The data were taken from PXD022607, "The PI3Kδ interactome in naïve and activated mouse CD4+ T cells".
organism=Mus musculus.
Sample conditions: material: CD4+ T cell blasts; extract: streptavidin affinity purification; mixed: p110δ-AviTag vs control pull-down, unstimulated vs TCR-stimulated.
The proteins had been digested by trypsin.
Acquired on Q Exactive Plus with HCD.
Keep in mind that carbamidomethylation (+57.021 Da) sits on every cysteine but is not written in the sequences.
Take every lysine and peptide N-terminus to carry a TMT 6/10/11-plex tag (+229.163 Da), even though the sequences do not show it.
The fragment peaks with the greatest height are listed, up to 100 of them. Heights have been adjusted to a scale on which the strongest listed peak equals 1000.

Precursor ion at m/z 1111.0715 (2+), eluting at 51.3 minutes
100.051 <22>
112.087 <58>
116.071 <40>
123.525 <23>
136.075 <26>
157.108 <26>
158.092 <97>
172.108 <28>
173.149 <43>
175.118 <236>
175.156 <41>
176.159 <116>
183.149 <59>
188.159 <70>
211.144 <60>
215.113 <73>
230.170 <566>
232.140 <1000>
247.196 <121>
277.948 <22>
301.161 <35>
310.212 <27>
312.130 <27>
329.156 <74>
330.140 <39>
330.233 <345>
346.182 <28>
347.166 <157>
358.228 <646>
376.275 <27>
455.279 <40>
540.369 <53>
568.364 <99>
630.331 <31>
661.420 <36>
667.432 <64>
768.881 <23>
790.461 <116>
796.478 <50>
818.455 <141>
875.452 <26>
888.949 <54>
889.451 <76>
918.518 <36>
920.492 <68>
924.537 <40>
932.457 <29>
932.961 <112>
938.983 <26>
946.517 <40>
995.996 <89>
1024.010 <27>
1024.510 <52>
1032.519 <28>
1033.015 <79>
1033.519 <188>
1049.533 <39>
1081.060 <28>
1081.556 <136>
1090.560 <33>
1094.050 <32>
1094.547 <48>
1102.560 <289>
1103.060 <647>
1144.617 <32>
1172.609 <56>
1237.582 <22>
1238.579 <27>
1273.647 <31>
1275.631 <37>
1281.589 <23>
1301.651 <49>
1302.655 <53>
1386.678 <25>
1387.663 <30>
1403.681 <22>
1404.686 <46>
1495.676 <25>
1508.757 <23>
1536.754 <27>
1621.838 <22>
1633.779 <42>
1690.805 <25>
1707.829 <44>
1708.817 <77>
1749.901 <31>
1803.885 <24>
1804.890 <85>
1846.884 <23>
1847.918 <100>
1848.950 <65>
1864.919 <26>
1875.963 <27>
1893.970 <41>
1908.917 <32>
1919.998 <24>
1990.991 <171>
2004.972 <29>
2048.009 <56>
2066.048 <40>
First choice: QPLVEQPEEYALQVNGR and a sodium ion in place of a proton (+21.982 Da), position not fixed by the fragments - high
Neutral mass: 2220.128 Da
Explained peaks: [(175.118, "y(1) +R"), (232.140, "y(2) +G"), (346.182, "y(3) +N"), (920.492, "y(8)"), (1049.533, "y(9) +E"), (1275.631, "y(11) +PE"), (1403.681, "y(12) +Q"), (932.457, "y(16) 2+"), (358.228, "b(1) +Q"), (455.279, "b(2) +P"), (568.364, "b(3) +L"), (667.432, "b(4) +V"), (818.455, "b(5) +E[Cation:Na]"), (946.517, "b(6) +Q"), (1172.609, "b(8) +PE"), (1301.651, "b(9) +E"), (1875.963, "b(14)"), (157.108, "y(1)-H2O"), (158.092, "y(1)-NH3"), (215.113, "y(2)-NH3"), (329.156, "y(3)-NH3"), (1846.884, "y(16)-NH3"), (330.233, "a(1)"), (540.369, "a(3)"), (790.461, "a(5)"), (918.518, "a(6)"), (1144.617, "a(8)"), (1102.560, "p-NH3 2+"), (183.149, "int PL-CO"), (211.144, "int PL"), (310.212, "int PLV"), (112.087, "immonium R-NH3"), (136.075, "immonium Y"), (230.170, "whole tag"), (1103.060, "p-NH3 2+ M+1"), (1302.655, "b(9) M+1")]